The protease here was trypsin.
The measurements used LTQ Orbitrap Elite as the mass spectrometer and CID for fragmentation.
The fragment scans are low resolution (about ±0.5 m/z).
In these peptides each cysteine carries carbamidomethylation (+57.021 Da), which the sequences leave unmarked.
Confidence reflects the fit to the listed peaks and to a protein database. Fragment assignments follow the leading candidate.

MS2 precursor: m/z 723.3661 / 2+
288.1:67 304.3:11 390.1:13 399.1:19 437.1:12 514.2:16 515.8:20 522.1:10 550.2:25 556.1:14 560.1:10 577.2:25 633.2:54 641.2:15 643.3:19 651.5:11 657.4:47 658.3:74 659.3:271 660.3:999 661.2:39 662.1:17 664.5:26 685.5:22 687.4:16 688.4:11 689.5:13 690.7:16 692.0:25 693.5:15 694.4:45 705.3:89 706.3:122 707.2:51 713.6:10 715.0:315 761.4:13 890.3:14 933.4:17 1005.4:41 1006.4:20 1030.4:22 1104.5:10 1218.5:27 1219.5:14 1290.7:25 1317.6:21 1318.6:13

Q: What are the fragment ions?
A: y9 at 1005.4 | y11 +NV at 1218.5 | y12 +V at 1317.6 | y12^2+ at 659.3 | b6 at 685.5 | a6 at 657.4 | y9 iso1 at 1006.4 | y11 iso1 at 1219.5 | y12 iso1 at 1318.6

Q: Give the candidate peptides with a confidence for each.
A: KVNVDENQETAAK
P(correct): 0.99

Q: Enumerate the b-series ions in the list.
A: b6.